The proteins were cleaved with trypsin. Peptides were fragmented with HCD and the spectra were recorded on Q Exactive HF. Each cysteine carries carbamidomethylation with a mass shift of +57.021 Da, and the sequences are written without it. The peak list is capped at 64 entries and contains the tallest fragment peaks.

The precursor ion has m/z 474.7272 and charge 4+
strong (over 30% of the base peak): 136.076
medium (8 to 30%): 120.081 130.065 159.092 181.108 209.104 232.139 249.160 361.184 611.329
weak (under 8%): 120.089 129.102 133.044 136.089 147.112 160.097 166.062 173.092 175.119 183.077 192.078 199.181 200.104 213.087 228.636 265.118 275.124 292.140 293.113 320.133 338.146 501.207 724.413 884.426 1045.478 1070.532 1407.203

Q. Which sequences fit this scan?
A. LYEAHPDWCLHIEGR
ID confidence: almost certain, 99%

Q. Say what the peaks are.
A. C(cam) immonium = 133.04, Y immonium = 136.08, W immonium = 159.09, y_1 = 175.12, int. AH-CO = 181.11, int. AH = 209.10, int. PD = 213.09, y_4-H2O 2+ = 228.64, y_2 = 232.14, a_2 = 249.16, int. YE-CO = 265.12, int. YE = 293.11, int. EAH-H2O = 320.13, int. EAH = 338.15, y_3 = 361.18, int. YEAH = 501.21, y_5 = 611.33, y_6 = 724.41, y_8 = 1070.53

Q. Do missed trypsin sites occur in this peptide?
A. None present.

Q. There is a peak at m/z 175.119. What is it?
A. The m/z 175.119 peak is y_1, meaning the last residue (R), charge 1+.

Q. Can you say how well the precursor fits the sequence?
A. The calculated value is m/z 474.7269, and the resulting error is +0.7 ppm.